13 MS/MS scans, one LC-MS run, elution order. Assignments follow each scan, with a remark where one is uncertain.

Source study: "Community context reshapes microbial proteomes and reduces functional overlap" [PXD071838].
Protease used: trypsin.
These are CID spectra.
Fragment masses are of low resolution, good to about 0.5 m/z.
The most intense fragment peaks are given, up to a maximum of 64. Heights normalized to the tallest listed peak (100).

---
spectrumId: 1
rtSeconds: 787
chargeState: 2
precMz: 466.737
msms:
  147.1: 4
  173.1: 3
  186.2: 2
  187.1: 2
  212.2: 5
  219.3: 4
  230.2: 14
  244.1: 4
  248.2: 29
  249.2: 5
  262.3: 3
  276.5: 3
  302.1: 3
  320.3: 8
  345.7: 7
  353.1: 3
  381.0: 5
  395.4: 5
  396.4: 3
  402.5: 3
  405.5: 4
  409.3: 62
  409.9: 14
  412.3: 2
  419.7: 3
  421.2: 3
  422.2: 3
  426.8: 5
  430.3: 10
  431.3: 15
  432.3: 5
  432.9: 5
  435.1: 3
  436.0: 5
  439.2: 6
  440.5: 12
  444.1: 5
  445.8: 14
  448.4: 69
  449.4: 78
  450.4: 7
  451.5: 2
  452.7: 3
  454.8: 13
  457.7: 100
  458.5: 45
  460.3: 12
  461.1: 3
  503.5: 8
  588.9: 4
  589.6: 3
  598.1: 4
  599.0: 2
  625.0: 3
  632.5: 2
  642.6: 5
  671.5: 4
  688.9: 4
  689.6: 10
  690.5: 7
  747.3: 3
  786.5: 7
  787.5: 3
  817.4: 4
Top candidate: DGAGELKDK [fairly high, 85%]
Explained intensity: 31%
Precursor neutral mass: 931.459 Da
Peak identities:
457.7: prec-H2O²⁺
409.3: y8²⁺
689.6: y6
430.3: b5
503.5: y4
786.5: b8
147.1: y1
262.3: y2
787.5: b8+i
173.1: b2
412.3: b5-H2O
632.5: y5

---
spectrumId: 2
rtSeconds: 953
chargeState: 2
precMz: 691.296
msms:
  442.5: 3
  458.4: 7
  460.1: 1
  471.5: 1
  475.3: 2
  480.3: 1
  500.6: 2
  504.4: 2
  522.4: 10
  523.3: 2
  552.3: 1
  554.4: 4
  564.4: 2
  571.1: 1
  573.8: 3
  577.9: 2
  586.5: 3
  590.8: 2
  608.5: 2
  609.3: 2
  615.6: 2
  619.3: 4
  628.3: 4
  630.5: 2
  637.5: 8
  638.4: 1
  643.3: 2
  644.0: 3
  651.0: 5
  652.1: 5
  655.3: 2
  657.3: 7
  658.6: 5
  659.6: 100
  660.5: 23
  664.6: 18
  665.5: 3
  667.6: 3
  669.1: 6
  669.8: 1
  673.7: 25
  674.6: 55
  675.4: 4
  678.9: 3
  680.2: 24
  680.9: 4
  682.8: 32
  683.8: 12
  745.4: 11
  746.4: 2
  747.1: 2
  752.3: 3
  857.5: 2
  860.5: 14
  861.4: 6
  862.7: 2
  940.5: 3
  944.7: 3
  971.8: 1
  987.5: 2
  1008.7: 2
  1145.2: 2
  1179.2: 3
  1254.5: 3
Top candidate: GRVEGMDDM(+15.99)GNGK [medium, 65%]
Precursor neutral mass: 1380.577 Da
Peak identities:
860.5: b8
745.4: b7
522.4: y5
637.5: y6
861.4: b8+i
940.5: y9
630.5: b6
746.4: b7+i
523.3: y5+i
638.4: y6+i

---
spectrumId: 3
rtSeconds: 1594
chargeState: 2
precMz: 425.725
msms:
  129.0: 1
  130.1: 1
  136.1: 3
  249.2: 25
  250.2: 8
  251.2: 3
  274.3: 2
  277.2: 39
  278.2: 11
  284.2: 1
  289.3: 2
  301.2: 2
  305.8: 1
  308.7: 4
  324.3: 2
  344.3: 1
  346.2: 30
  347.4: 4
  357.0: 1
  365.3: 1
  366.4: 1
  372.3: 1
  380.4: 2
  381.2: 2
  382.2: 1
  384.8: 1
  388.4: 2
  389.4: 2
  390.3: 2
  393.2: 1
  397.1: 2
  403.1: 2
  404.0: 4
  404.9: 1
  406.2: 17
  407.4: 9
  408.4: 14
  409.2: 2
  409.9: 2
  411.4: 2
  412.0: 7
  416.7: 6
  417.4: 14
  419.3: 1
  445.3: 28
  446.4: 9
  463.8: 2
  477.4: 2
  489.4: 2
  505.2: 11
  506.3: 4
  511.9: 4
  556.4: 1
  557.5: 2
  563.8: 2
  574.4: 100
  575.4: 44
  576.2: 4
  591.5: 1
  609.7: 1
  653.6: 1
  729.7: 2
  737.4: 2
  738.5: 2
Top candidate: LYEVGNR [fairly high, 85%]
Explained intensity: 67%
Precursor neutral mass: 849.435 Da
Peak identities:
574.4: y5
575.4: y5+i
277.2: b2
346.2: y3
445.3: y4
249.2: a2
406.2: b3
505.2: b4
446.4: y4+i
506.3: b4+i
136.1: immonium Y
289.3: y2

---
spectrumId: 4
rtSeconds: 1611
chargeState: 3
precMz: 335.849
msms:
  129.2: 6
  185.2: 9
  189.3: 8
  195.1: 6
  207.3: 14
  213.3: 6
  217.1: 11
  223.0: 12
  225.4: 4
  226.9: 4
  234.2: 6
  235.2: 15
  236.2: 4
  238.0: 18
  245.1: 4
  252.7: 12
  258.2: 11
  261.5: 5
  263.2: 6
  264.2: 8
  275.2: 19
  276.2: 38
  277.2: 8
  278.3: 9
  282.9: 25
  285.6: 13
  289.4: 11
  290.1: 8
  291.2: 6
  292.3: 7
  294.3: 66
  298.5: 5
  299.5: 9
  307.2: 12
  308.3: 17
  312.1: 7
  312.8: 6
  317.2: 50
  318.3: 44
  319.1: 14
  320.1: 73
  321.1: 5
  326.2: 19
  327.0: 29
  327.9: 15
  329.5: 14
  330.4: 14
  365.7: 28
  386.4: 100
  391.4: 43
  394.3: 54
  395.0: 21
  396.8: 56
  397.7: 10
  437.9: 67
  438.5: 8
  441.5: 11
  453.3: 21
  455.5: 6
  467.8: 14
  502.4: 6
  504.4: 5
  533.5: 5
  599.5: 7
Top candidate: no peptide assigned
Precursor neutral mass: 1004.525 Da

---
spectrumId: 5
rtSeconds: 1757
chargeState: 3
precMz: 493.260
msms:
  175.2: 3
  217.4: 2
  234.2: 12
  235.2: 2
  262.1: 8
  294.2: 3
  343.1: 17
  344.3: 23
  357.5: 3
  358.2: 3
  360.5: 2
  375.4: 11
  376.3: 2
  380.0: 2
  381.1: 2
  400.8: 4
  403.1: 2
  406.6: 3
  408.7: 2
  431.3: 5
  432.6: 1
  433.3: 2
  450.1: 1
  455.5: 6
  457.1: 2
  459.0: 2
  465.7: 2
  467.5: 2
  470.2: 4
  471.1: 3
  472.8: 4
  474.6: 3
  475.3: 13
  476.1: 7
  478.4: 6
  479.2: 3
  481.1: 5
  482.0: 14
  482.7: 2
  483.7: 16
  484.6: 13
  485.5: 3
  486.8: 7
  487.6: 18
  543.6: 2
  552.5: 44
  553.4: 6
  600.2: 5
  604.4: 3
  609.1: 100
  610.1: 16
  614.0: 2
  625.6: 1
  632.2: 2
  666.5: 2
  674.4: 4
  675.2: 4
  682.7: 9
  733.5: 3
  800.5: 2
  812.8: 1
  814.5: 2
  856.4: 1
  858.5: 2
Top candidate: NFIIEKEEDGKR [high, 99%]
Explained intensity: 55%
Precursor neutral mass: 1476.758 Da
Peak identities:
609.1: y10²⁺
552.5: y9²⁺
487.6: prec-H2O³⁺
343.1: y3-NH3
475.3: y4
234.2: a2
375.4: b3
682.7: y11²⁺
262.1: b2
431.3: y7²⁺
470.2: b4-H2O
733.5: y6
604.4: y5
175.2: y1
376.3: b3+i

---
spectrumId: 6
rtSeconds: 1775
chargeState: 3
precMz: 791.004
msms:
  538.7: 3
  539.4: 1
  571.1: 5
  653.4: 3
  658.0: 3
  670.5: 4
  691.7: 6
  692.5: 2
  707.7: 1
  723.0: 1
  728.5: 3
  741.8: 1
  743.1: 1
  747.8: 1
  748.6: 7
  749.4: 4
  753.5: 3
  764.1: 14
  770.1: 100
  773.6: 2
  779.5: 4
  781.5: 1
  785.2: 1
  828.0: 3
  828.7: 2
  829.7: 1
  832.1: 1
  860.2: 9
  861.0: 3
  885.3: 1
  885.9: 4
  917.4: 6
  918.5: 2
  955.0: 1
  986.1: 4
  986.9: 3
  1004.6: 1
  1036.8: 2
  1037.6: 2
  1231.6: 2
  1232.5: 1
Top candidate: IGETHDGASTM(+15.99)DFM(+15.99)EQERER [medium, 65%]
Precursor neutral mass: 2369.990 Da
Peak identities:
860.2: y14²⁺
917.4: y15²⁺
986.1: y16²⁺
653.4: b6
828.0: b15²⁺

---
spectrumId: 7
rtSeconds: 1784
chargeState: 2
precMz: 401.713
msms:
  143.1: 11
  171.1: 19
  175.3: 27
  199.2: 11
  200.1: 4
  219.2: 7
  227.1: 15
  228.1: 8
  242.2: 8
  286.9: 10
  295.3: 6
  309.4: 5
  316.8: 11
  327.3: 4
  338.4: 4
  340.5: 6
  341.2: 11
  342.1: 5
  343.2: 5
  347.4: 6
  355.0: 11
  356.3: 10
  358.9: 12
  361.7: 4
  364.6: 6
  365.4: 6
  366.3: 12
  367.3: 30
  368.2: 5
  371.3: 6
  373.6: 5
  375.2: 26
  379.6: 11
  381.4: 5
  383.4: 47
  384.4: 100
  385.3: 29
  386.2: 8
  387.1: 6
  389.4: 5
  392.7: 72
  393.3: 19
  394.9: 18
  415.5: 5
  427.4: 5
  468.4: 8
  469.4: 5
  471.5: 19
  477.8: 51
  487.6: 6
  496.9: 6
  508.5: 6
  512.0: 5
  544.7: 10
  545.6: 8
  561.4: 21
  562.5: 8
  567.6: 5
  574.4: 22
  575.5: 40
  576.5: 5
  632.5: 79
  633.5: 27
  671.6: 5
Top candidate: unassigned
Precursor neutral mass: 801.411 Da

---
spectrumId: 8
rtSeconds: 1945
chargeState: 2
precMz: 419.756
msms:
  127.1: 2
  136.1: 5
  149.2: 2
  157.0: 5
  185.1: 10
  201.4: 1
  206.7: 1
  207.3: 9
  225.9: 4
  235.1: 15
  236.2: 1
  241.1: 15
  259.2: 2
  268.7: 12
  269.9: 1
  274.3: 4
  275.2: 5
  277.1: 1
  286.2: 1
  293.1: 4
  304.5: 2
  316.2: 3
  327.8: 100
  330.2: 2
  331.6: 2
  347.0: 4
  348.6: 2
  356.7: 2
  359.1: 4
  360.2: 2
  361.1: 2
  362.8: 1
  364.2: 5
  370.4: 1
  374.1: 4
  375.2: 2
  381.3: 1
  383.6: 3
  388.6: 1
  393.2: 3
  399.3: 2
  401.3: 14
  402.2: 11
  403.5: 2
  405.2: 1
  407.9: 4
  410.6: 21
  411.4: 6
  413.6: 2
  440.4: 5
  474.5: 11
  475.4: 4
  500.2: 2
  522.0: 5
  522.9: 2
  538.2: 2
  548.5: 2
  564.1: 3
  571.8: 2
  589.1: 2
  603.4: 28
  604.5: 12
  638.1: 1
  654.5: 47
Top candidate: none found
Precursor neutral mass: 837.497 Da

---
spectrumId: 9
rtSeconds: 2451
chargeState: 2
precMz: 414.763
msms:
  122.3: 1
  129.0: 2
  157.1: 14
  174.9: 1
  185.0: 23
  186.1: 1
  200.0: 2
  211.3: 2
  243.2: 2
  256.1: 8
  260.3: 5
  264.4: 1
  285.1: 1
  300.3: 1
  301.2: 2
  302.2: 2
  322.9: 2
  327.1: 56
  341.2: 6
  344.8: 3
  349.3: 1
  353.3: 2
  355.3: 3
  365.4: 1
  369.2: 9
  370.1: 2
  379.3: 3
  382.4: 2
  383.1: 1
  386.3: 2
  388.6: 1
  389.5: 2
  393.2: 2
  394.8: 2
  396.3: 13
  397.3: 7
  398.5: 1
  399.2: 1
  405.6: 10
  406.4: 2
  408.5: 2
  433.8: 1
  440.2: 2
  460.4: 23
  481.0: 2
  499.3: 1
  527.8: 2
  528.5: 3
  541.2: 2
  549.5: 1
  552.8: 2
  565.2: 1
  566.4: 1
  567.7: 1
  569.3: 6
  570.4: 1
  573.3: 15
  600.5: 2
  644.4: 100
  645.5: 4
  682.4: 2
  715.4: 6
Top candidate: LAAIAELK [high, 98%]
Explained intensity: 63%
Precursor neutral mass: 827.511 Da
Peak identities:
644.4: y6
460.4: y4
185.0: b2
573.3: y5
157.1: a2
405.6: prec-H2O²⁺
369.2: b4
256.1: b3
341.2: a4
569.3: b6
715.4: y7
260.3: y2
645.5: y6+i
322.9: y6²⁺
440.2: b5
370.1: b4+i
682.4: b7
570.4: b6+i

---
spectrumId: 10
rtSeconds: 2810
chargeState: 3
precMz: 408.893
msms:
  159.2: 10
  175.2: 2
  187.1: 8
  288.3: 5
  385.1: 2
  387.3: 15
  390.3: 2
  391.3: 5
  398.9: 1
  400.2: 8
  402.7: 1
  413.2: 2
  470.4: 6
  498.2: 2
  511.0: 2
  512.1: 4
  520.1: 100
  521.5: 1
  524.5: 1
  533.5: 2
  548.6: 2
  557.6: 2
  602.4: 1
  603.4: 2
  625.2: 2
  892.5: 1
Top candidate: no peptide assigned
Precursor neutral mass: 1223.657 Da

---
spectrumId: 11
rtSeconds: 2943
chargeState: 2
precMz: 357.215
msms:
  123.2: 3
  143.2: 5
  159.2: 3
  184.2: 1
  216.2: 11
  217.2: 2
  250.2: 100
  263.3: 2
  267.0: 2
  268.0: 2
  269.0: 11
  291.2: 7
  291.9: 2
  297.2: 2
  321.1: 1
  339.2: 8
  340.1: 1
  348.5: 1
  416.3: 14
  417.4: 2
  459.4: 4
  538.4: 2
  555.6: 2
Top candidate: unknown
Precursor neutral mass: 712.415 Da

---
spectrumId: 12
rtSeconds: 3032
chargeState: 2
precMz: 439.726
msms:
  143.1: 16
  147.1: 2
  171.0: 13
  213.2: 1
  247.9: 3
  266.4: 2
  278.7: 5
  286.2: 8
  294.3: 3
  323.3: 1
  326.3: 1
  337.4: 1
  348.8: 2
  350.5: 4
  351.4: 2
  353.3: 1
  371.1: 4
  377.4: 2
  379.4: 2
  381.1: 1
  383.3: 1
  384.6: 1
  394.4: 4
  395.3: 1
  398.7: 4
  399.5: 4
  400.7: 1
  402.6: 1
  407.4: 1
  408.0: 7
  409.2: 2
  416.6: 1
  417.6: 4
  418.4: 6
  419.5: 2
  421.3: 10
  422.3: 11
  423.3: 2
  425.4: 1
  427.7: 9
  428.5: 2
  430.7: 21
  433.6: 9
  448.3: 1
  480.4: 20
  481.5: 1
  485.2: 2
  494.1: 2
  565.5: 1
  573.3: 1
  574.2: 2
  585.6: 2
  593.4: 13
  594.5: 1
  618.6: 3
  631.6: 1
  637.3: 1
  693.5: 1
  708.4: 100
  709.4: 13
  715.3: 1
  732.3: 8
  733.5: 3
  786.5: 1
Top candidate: GIDLWM(+15.99)K [fairly high, 85%]
Explained intensity: 63%
Precursor neutral mass: 877.437 Da
Peak identities:
708.4: y5
430.7: prec-H2O²⁺
480.4: y3
143.1: a2
171.0: b2
593.4: y4
709.4: y5+i
732.3: b6
286.2: b3
399.5: b4
294.3: y2
733.5: b6+i
585.6: b5
594.5: y4+i
481.5: y3+i

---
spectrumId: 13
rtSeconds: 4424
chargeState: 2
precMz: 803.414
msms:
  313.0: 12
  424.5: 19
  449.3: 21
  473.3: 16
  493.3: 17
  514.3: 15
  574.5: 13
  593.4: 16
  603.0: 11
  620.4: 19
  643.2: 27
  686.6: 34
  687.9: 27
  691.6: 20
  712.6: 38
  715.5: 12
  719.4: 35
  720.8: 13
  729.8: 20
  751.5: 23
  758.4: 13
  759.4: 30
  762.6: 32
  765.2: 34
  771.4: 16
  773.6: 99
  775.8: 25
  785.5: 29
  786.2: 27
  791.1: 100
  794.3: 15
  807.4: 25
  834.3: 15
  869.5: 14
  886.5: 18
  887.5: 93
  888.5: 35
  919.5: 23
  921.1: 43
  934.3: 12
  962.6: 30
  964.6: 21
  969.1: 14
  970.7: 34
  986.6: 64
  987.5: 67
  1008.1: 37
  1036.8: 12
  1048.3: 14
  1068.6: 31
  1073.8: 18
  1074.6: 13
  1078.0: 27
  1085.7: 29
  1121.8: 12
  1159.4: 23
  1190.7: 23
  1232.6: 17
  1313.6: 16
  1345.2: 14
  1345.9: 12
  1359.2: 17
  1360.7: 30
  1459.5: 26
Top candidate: FPEFVVNPSDIVDK [fairly high, 95%]
Explained intensity: 25%
Precursor neutral mass: 1604.813 Da
Peak identities:
773.6: y7
887.5: y8
986.6: y9
888.5: y8+i
719.4: b6
1085.7: y10
620.4: b5
1232.6: y11
493.3: a4
869.5: y8-H2O